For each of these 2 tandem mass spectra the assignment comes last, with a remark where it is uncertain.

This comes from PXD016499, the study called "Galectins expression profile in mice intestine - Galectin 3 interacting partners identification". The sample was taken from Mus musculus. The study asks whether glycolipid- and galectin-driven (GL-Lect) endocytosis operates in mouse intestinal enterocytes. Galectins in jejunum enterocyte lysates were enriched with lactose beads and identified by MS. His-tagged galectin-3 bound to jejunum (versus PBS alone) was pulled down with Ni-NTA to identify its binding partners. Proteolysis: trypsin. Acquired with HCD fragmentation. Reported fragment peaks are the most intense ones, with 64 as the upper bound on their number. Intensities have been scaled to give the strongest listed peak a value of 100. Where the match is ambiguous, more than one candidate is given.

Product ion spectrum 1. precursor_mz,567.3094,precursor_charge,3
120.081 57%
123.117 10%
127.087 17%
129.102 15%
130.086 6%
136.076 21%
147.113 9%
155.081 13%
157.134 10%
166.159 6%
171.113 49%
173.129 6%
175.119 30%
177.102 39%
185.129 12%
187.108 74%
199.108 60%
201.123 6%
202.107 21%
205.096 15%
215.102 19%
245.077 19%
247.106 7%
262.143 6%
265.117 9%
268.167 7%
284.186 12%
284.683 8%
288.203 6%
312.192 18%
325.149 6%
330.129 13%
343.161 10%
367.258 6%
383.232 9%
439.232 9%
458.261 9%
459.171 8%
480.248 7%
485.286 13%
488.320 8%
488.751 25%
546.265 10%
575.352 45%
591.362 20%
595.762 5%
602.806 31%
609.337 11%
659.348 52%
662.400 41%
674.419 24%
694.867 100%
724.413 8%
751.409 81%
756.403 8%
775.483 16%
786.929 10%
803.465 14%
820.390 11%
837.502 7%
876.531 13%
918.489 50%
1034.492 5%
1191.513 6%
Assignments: 175.119 is y1, 820.390 is y7, 488.751 is y8^2, 546.265 is y9^2, 602.806 is y10^2, 659.348 is y11^2, 694.867 is y12^2, 751.409 is y13^2, 786.929 is y14^2, 199.108 is b2, 312.192 is b3, 383.232 is b4, 171.113 is a2, 157.134 is AL-CO internal, 185.129 is AL internal, 136.076 is imm Y
Assignment: [Delta:H(2)C(2)]-TALALLDRPNEYAAR
Reliability: 0.45
Runners-up: none of these (prob. 0.55)

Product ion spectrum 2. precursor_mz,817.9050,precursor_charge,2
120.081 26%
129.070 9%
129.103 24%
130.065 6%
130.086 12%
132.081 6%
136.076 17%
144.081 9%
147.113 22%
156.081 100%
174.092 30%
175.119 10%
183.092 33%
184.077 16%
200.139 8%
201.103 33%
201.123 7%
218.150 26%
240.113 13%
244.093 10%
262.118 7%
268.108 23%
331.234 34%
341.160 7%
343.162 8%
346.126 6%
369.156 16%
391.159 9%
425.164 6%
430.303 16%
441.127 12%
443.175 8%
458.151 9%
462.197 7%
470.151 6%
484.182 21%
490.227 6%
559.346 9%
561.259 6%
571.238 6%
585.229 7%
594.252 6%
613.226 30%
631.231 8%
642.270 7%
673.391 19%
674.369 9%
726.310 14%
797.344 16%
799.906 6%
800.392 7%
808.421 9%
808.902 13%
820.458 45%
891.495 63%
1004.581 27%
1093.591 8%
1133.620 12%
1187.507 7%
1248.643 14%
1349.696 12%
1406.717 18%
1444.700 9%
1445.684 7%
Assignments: 147.113 is y1, 218.150 is y2, 331.234 is y3, 430.303 is y4, 559.346 is y5, 673.391 is y6, 820.458 is y7, 891.495 is y8, 1004.581 is y9, 1133.620 is y10, 1248.643 is y11, 1349.696 is y12, 1406.717 is y13, 631.231 is b5, 129.103 is y1-H2O, 130.086 is y1-NH3, 200.139 is y2-H2O, 201.123 is y2-NH3, 268.108 is b2-H2O, 369.156 is b3-H2O, 484.182 is b4-H2O, 613.226 is b5-H2O, 726.310 is b6-H2O, 797.344 is b7-H2O, 1187.507 is b10-H2O, 201.103 is a1, 808.902 is precursor-H2O^2, 244.093 is NE internal, 262.118 is FN internal, 343.162 is NEV internal, 346.126 is TDE internal, 391.159 is FNE internal, 462.197 is AFNE internal, 490.227 is FNEV internal, 120.081 is imm F
Assignment: [Acetyl]-WGTDELAFNEVLAK
Reliability: 0.90
Monoisotopic mass: 1633.7988 Da; Mass error: -2.0 ppm; Share of listed intensity explained: 62%